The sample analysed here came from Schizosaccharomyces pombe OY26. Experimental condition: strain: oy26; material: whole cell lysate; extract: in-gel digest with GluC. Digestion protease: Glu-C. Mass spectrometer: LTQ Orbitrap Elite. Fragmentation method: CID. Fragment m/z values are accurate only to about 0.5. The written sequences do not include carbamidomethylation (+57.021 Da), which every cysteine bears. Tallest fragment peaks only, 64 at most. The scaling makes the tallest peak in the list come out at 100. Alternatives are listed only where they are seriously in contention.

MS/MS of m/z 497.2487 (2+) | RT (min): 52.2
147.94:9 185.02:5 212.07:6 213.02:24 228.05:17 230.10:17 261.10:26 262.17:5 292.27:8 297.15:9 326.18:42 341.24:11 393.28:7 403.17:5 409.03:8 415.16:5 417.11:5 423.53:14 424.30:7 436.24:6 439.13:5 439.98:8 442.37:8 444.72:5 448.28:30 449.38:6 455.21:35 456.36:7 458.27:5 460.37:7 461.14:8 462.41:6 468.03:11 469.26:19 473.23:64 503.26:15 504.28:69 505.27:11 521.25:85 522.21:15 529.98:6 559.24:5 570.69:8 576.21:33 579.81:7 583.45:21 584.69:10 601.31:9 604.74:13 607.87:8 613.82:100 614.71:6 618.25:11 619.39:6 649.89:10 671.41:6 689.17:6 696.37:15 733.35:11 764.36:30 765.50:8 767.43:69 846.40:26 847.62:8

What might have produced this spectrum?
TKYQPDLE (confidence 0.99)

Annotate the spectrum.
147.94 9 y1
185.02 5 none
212.07 6 b2-H2O
213.02 24 b2-NH3
228.05 17 none
230.10 17 b2
261.10 26 y2
262.17 5 none
292.27 8 none
297.15 9 none
326.18 42 none
341.24 11 none
393.28 7 b3
403.17 5 none
409.03 8 none
415.16 5 none
417.11 5 none
423.53 14 none
424.30 7 none
436.24 6 none
439.13 5 none
439.98 8 none
442.37 8 none
444.72 5 none
448.28 30 none
449.38 6 none
455.21 35 none
456.36 7 none
458.27 5 none
460.37 7 none
461.14 8 none
462.41 6 none
468.03 11 none
469.26 19 none
473.23 64 y4
503.26 15 b4-H2O
504.28 69 none
505.27 11 none
521.25 85 b4
522.21 15 b4 13C
529.98 6 none
559.24 5 none
570.69 8 none
576.21 33 none
579.81 7 none
583.45 21 none
584.69 10 none
601.31 9 y5
604.74 13 none
607.87 8 none
613.82 100 none
614.71 6 none
618.25 11 b5
619.39 6 b5 13C
649.89 10 none
671.41 6 none
689.17 6 none
696.37 15 none
733.35 11 b6
764.36 30 y6
765.50 8 y6 13C
767.43 69 none
846.40 26 b7
847.62 8 none

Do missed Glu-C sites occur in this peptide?
Zero missed sites.

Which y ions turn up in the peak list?
y1, y2, y4, y5 and y6.